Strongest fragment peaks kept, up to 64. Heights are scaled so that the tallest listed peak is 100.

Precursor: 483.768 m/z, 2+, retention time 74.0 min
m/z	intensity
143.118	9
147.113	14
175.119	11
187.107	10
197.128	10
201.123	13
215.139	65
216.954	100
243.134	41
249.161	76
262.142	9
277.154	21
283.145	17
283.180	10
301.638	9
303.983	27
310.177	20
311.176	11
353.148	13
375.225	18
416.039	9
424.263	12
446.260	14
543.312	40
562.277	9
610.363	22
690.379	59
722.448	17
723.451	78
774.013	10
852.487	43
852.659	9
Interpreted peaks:
ion	m/z
y1+ +K	147.113
y2+ +D	262.142
y3+ +L	375.225
y4+ +A	446.260
y5+ +P	543.312
y6+ +F	690.379
b2+ +YI	277.154
a2+	249.161
Plausible peptides:
1) YIFPALDK - high, 99%
Mods: none; Monoisotopic mass: 965.5222 Da; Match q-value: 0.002; Protein's organism: Bos taurus; Order taken from the database: Y1-I2

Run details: The biological material was derived from Bos taurus. Experimental condition: material: hypothalamic arcuate nucleus. Enzyme used for proteolysis: trypsin. Run on Q Exactive HF, fragmented with HCD.